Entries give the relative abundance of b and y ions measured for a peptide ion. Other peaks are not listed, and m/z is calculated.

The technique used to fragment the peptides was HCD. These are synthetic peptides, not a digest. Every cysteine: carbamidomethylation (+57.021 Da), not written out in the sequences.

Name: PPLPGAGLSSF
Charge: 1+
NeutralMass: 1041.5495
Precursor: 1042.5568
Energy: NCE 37
mz: [166.086, 195.113, 253.118, 308.197, 340.150, 405.250, 453.234, 462.271, 510.256, 533.308, 581.293, 590.330, 638.314, 703.414, 735.367, 790.446, 848.451, 877.478, 945.504]
int: [8, 36, 12, 55, 10, 23, 3, 12, 2, 10, 3, 14, 4, 6, 100, 2, 5, 2, 3]
assignment: ["y1", "b2", "y2", "b3", "y3", "b4", "y4", "b5", "y5", "b6", "y6", "b7", "y7", "b8", "y8", "b9", "y9", "b10", "y10"]

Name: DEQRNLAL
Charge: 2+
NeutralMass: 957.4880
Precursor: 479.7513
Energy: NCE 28
mz: [132.102, 203.139, 245.077, 322.143, 373.135, 378.685, 414.204, 529.237, 586.367, 643.279, 714.426, 756.363, 827.401]
int: [57, 41, 16, 28, 2, 49, 7, 7, 10, 77, 24, 100, 85]
assignment: ["y1", "y2", "b2", "b5++", "b3", "b6++", "b7++", "b4", "y5", "b5", "y6", "b6", "b7"]

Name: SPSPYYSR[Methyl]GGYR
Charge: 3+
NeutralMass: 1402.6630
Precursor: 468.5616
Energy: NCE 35
mz: [175.119, 185.092, 272.124, 355.191, 395.204, 436.722, 452.225, 518.254, 566.780, 610.296, 615.283, 658.823]
int: [14, 32, 4, 1, 1, 22, 10, 49, 100, 64, 5, 6]
assignment: ["y1", "b2", "b3", "y6++", "y3", "y7++", "y4", "y8++", "y9++", "y10++", "b11++", "y11++"]

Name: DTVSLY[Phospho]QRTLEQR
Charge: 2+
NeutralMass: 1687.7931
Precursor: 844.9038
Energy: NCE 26
mz: [175.119, 217.082, 303.178, 316.150, 403.182, 432.220, 465.759, 545.304, 587.274, 643.816, 646.352, 687.332, 736.867, 759.296, 787.390, 802.453, 930.512, 1043.456, 1173.541, 1257.588, 1373.657, 1386.630, 1514.689]
int: [10, 2, 35, 1, 5, 2, 9, 2, 6, 2, 5, 27, 16, 2, 100, 5, 5, 5, 11, 2, 5, 22, 6]
assignment: ["y1", "b2", "y2", "b3", "b4", "y3", "y7++", "y4", "y8++", "y9++", "y5", "y10++", "y11++", "b6", "y12++", "y6", "y7", "b8", "y8", "b10", "y10", "b11", "b12"]

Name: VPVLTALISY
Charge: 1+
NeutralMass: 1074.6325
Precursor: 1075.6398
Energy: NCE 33
mz: [182.081, 197.128, 269.113, 296.197, 382.197, 409.281, 510.329, 581.366, 694.450, 807.534, 894.566]
int: [1, 77, 7, 45, 2, 41, 29, 100, 57, 7, 2]
assignment: ["y1", "b2", "y2", "b3", "y3", "b4", "b5", "b6", "b7", "b8", "b9"]

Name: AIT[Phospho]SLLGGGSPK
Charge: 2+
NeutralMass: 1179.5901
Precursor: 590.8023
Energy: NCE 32
mz: [147.113, 185.128, 244.166, 331.198, 364.719, 366.142, 388.219, 445.241, 453.174, 502.262, 566.259, 615.346, 728.430, 815.462, 996.476]
int: [4, 25, 37, 8, 1, 11, 4, 13, 5, 86, 3, 100, 37, 39, 9]
assignment: ["y1", "b2", "y2", "y3", "y8++", "b3", "y4", "y5", "b4", "y6", "b5", "y7", "y8", "y9", "y10"]

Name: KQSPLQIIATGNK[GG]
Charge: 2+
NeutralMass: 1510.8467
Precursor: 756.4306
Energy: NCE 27
mz: [257.161, 261.156, 344.193, 375.199, 398.240, 432.220, 533.268, 536.311, 554.330, 584.838, 604.305, 626.356, 628.354, 682.388, 717.389, 795.472, 830.473, 908.556, 958.532, 979.594, 1071.616, 1080.641, 1137.663, 1168.668, 1251.706, 1255.700, 1383.759]
int: [10, 80, 25, 33, 1, 61, 67, 2, 12, 1, 94, 3, 1, 31, 60, 70, 27, 100, 8, 58, 2, 47, 17, 20, 40, 20, 2]
assignment: ["b2", "y1", "b3", "y2", "b7++", "y3", "y4", "y9++", "b5", "y10++", "y5", "b12++", "y11++", "b6", "y6", "b7", "y7", "b8", "y8", "b9", "y9", "b10", "b11", "y10", "b12", "y11", "y12"]

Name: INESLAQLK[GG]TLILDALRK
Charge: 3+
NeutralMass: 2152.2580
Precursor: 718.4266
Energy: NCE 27
mz: [147.113, 228.134, 357.177, 414.769, 444.209, 487.335, 521.835, 602.362, 642.904, 663.375, 699.446, 715.446, 763.475, 798.993, 828.530, 855.535, 869.473, 899.051, 941.614, 963.573, 1020.594, 1042.662]
int: [4, 38, 14, 5, 8, 9, 4, 18, 5, 4, 12, 30, 18, 67, 18, 32, 4, 85, 5, 100, 57, 8]
assignment: ["y1", "b2", "b3", "y7++", "b4", "y4", "y9++", "y5", "y10++", "b11++", "y11++", "y6", "y12++", "y13++", "y7", "y14++", "b8", "y15++", "y8", "y16++", "y17++", "y9"]

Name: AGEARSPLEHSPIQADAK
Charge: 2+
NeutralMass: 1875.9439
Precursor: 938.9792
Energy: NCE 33
mz: [147.113, 218.150, 258.108, 333.177, 404.214, 485.247, 524.762, 532.273, 568.278, 572.279, 616.805, 673.347, 737.376, 742.409, 772.894, 782.416, 810.429, 829.441, 830.408, 865.926, 911.458, 966.500, 1048.517, 1135.549, 1232.602, 1305.680, 1345.686, 1392.712, 1473.745, 1659.808]
int: [22, 37, 9, 25, 28, 23, 30, 37, 63, 13, 32, 34, 54, 57, 11, 28, 25, 31, 100, 33, 81, 20, 59, 71, 6, 7, 22, 9, 23, 12]
assignment: ["y1", "y2", "b3", "y3", "y4", "b5", "b10++", "y5", "b11++", "b6", "b12++", "b13++", "b14++", "y7", "b15++", "b8", "y15++", "y8", "b16++", "b17++", "b9", "y9", "b10", "b11", "b12", "y12", "b13", "y13", "b14", "b16"]

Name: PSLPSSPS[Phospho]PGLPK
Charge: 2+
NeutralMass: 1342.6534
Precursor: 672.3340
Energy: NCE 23
mz: [147.113, 185.092, 244.166, 298.176, 395.229, 482.261, 511.324, 523.750, 569.293, 580.292, 775.375, 833.344, 862.407, 949.439, 1046.492, 1100.502, 1159.576, 1246.608]
int: [3, 14, 40, 45, 2, 3, 22, 20, 10, 25, 17, 2, 4, 6, 100, 17, 7, 4]
assignment: ["y1", "b2", "y2", "b3", "b4", "b5", "y5", "y10++", "b6", "y11++", "y7", "b8", "y8", "y9", "y10", "b11", "y11", "y12"]

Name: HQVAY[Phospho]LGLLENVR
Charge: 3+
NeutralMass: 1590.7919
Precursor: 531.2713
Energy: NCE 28
mz: [175.119, 266.125, 315.682, 340.134, 365.193, 388.230, 396.676, 425.186, 436.230, 517.273, 630.357, 679.260, 743.441, 792.344, 800.462, 849.365, 962.450]
int: [11, 5, 9, 10, 4, 20, 4, 11, 21, 76, 100, 44, 12, 10, 25, 82, 30]
assignment: ["y1", "b2", "y5++", "b5++", "b3", "y3", "b6++", "b7++", "b4", "y4", "y5", "b5", "y6", "b6", "y7", "b7", "b8"]

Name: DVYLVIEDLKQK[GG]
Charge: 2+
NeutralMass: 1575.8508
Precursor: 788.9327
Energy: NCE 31
mz: [215.103, 261.156, 378.166, 389.214, 491.250, 494.277, 517.309, 543.811, 590.318, 600.353, 630.393, 681.885, 703.403, 731.419, 745.420, 832.445, 874.463, 947.472, 987.547, 1060.556, 1086.615, 1199.699, 1316.710, 1362.763]
int: [25, 12, 100, 15, 72, 2, 27, 2, 31, 2, 24, 5, 6, 3, 24, 2, 46, 1, 92, 1, 52, 13, 3, 2]
assignment: ["b2", "y1", "b3", "y2", "b4", "y7++", "y3", "y8++", "b5", "y9++", "y4", "y10++", "b6", "y11++", "y5", "b7", "y6", "b8", "y7", "b9", "y8", "y9", "b11", "y10"]

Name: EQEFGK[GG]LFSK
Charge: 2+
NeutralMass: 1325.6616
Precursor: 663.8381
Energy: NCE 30
mz: [147.113, 234.145, 258.108, 368.721, 381.213, 387.151, 397.232, 470.766, 494.297, 535.287, 599.317, 736.435, 793.457, 833.379, 940.525, 946.463, 1069.568, 1093.531]
int: [20, 52, 32, 1, 47, 13, 2, 12, 47, 3, 2, 19, 100, 2, 74, 2, 70, 2]
assignment: ["y1", "y2", "b2", "y5++", "y3", "b3", "y6++", "y7++", "y4", "y8++", "y9++", "y5", "y6", "b6", "y7", "b7", "y8", "b8"]

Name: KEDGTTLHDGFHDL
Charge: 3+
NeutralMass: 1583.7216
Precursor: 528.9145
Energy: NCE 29
mz: [132.102, 247.129, 258.145, 373.172, 384.188, 420.685, 430.193, 441.719, 477.227, 499.233, 527.744, 531.241, 578.275, 588.278, 601.278, 606.786, 632.289, 664.299, 669.807, 703.305, 728.821, 745.373, 840.363, 953.448, 997.458, 1054.495, 1201.548, 1212.564]
int: [25, 66, 12, 13, 47, 100, 3, 32, 12, 25, 40, 13, 10, 50, 49, 37, 32, 72, 26, 81, 79, 49, 62, 10, 3, 10, 7, 3]
assignment: ["y1", "y2", "b2", "b3", "y3", "y7++", "b4", "b8++", "y8++", "b9++", "b10++", "b5", "y10++", "y5", "b11++", "y11++", "b6", "y12++", "b12++", "y6", "y13++", "b7", "y7", "y8", "b9", "y9", "b11", "y11"]